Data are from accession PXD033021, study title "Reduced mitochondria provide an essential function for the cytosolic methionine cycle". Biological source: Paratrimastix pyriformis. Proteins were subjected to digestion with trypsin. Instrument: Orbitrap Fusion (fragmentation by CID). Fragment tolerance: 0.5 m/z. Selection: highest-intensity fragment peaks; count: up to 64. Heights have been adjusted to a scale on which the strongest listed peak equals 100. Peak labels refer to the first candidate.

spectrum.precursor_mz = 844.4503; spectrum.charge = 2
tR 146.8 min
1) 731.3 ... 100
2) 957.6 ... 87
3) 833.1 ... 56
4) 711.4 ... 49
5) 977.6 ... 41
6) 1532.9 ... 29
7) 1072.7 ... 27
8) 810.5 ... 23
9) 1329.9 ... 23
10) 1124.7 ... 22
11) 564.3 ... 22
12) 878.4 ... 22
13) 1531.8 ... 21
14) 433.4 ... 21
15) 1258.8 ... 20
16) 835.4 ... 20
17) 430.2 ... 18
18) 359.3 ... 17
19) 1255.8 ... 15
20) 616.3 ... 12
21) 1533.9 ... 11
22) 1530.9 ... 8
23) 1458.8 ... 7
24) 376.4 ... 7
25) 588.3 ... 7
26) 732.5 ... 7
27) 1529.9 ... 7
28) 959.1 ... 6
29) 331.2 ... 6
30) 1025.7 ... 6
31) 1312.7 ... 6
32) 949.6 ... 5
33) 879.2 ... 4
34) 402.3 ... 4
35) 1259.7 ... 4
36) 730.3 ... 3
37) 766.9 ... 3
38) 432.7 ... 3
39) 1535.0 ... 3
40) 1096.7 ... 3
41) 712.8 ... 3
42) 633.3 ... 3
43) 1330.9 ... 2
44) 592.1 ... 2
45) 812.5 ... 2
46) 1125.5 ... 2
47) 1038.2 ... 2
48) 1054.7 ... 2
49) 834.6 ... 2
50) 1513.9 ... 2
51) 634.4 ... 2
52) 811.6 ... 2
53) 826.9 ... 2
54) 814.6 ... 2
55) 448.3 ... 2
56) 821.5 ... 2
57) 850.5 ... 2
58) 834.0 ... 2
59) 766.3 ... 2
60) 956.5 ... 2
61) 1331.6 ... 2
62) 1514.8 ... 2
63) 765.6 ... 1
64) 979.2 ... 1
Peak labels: y1 +K(tmt) = 376.4, y2 +G = 433.4, y3 +M = 564.3, y4 +F = 711.4, y5 +V = 810.5, y6 +F = 957.6, y7 +D = 1072.7, y8 +W = 1258.8, y9 +A = 1329.9, b1 +(tmt)-E = 359.3, b2 +A = 430.2, b3 +W = 616.3, b4 +D = 731.3, b5 +F = 878.4, b6 +V = 977.6, b7 +F = 1124.7, b8 +M = 1255.8, y7-H2O = 1054.7, a1 = 331.2, a2 = 402.3, a3 = 588.3, a6 = 949.6, p-H2O 2+ = 835.4, y5 iso1 = 811.6, b7 iso1 = 1125.5, y8 iso1 = 1259.7, y9 iso1 = 1330.9
Possible identities:
#1 (tmt)-EAWDFVFMGK(tmt) [99%]
Monoisotopic mass: 1686.8845 Da; Explained intensity: 72%; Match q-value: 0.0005; From protein: leucine--tRNA ligase (PAPYR_1880, A0ABQ8URH5); Location: 668-677; Species: Paratrimastix pyriformis; Residues whose order the peaks leave open: none